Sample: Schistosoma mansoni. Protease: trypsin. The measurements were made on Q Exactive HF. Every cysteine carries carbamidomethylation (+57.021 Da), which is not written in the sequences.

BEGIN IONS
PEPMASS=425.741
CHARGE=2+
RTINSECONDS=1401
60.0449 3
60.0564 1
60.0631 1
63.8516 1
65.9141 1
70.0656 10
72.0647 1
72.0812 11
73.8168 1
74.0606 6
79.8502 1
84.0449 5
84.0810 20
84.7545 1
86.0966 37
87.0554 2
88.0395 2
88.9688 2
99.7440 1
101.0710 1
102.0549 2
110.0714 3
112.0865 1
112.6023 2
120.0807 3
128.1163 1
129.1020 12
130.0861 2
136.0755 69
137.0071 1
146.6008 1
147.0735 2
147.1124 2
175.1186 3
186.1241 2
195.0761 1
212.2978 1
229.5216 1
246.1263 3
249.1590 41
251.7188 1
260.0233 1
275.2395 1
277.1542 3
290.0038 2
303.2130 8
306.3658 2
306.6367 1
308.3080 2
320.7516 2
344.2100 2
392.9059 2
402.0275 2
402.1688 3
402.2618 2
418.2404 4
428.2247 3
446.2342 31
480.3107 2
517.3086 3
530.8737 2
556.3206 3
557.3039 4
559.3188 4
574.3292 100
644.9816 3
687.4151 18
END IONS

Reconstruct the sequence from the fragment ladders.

For the precursor at m/z 425.741 in charge state 2+, the neutral mass is 849.467 Da.

From the C-terminus, the y series, with water plus one proton (19.018) as its origin:
y1 147.1124: +128.0946 = K
y2 303.2130: +156.1006 = R
y3 418.2404: +115.0274 = D
y4 517.3086: +99.0682 = V
y5 574.3292: +57.0206 = G
y6 687.4151: +113.0859 = L/I
Difference between MH+ and the last y ion: 163.06 = Y

Match: YLGVDRK, calculated mass 849.471 Da. The steps do not tell L from I, so the letters chosen there are not shown by the ladders.

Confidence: firm, 99%
Matched peaks:
y1 +K: 147.1124
y2 +R: 303.2130
y3 +D: 418.2404
y4 +V: 517.3086
y5 +G: 574.3292
y6 +L: 687.4151
y6 2+: 344.2100
b2 +YL: 277.1542
y1-H2O: 129.1020
y1-NH3: 130.0861
y5-H2O: 556.3206
y5-NH3: 557.3039
a2: 249.1590
int. GVDR: 428.2247
immonium V: 72.0812
immonium K-NH3: 84.0810
immonium L/I: 86.0966
immonium D: 88.0395
immonium R-NH3: 112.0865
immonium Y: 136.0755